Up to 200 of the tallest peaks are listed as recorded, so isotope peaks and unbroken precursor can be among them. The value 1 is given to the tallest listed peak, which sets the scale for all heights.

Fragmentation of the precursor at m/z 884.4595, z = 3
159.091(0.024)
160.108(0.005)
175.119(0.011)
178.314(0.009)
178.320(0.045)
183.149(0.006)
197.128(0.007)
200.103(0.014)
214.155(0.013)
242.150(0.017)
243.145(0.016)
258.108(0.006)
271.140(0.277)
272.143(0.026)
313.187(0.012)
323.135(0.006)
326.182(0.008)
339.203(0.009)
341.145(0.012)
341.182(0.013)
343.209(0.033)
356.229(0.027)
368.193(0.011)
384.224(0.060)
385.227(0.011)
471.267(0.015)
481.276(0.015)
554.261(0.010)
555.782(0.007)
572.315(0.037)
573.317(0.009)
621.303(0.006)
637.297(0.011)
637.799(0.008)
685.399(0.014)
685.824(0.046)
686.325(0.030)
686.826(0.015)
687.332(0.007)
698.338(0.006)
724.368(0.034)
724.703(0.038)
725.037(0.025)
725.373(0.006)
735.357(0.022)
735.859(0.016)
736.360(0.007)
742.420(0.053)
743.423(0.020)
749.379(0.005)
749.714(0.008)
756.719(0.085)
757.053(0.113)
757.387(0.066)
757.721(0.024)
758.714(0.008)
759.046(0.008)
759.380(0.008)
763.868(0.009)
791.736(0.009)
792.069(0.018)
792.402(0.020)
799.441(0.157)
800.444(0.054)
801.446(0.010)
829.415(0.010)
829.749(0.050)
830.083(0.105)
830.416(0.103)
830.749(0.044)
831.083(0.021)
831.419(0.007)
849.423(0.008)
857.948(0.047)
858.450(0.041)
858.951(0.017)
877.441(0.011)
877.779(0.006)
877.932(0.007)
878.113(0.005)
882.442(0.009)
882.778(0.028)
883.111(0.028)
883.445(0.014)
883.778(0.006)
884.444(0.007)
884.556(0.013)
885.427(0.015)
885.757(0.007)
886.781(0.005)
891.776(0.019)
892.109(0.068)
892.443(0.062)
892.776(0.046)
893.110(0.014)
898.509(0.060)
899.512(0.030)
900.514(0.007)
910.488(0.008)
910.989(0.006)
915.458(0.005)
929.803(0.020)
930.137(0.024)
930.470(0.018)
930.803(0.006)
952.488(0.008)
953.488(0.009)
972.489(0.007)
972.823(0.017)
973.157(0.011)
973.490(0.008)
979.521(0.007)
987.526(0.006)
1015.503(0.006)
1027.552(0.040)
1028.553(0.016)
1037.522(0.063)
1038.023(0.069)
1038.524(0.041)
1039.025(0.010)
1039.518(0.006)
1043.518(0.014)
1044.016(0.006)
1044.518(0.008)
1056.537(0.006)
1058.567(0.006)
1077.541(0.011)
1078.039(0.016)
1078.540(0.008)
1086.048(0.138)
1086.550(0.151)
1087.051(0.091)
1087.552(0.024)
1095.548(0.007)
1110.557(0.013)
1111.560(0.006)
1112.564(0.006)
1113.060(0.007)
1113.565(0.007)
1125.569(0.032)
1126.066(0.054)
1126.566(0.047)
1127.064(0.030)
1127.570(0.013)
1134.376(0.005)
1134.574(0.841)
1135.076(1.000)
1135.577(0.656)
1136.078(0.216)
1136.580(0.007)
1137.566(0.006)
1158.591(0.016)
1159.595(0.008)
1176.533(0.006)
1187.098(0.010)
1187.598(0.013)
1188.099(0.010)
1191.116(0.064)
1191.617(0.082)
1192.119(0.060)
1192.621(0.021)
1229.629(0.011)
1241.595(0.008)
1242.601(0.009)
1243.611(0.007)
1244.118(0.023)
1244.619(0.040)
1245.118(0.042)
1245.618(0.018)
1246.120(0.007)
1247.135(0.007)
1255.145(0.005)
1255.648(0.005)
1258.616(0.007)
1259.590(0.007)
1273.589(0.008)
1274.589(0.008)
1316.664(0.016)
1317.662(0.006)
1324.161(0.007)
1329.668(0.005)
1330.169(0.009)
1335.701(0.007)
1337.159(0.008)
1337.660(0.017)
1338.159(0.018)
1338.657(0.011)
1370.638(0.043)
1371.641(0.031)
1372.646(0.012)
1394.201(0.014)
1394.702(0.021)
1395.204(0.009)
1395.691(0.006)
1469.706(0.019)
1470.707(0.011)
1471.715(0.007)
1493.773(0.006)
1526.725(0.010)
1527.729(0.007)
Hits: {"AAQLPPPFDRELSAMEVGGITQPAR": "almost certain, 99%"}
Chemical formula: C116H187N33O36S | Matched intensity: 69% | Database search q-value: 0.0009 | Measured neutral mass: 2650.357 Da
Peak assignments: 175.12 (y1), 343.21 (y3), 471.27 (y4), 572.32 (y5), 685.40 (y6), 742.42 (y7), 799.44 (y8), 898.51 (y9), 1027.55 (y10), 1158.59 (y11), 1229.63 (y12), 1316.66 (y13), 857.95 (y16^2), 915.46 (y17^2), 1037.52 (y19^2), 1086.05 (y20^2), 1134.57 (y21^2), 1191.12 (y22^2), 1255.15 (y23^2), 271.14 (b3), 384.22 (b4), 481.28 (b5), 1335.70 (b12), 1493.77 (b14), 326.18 (y3-NH3), 1077.54 (y20-NH3^2), 1125.57 (y21-H2O^2), 1126.07 (y21-NH3^2), 243.15 (a3), 356.23 (a4), 200.10 (int AQ), 214.16 (int QL-CO), 242.15 (int QL), 313.19 (int AQL), 339.20 (int QLP), 554.26 (int PPPFD), 272.14 (b3 iso1), 385.23 (b4 iso1), 573.32 (y5 iso1), 743.42 (y7 iso1), 800.44 (y8 iso1), 801.45 (y8 iso2), 858.45 (y16^2 iso1), 858.95 (y16^2 iso2), 899.51 (y9 iso1), 900.51 (y9 iso2), 1028.55 (y10 iso1), 1038.02 (y19^2 iso1), 1038.52 (y19^2 iso2), 1039.03 (y19^2 iso3), 1078.04 (y20-NH3^2 iso1), 1078.54 (y20-NH3^2 iso2), 1086.55 (y20^2 iso1), 1087.05 (y20^2 iso2), 1087.55 (y20^2 iso3), 1126.57 (y21-NH3^2 iso1), 1127.06 (y21-NH3^2 iso2), 1127.57 (y21-NH3^2 iso3), 1135.08 (y21^2 iso1), 1135.58 (y21^2 iso2), 1136.08 (y21^2 iso3), 1159.60 (y11 iso1), 1191.62 (y22^2 iso1), 1192.12 (y22^2 iso2), 1192.62 (y22^2 iso3), 1255.65 (y23^2 iso1), 1317.66 (y13 iso1)

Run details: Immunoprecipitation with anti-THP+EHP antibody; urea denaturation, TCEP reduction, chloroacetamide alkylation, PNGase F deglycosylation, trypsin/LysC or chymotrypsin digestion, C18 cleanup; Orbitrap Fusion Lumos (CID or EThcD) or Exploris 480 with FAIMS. The sample: organism: Homo sapiens; method: Orbitrap Fusion Lumos, trypsin digest, EThcD. Proteins were cut into peptides with trypsin. The technique used to fragment the peptides was HCD.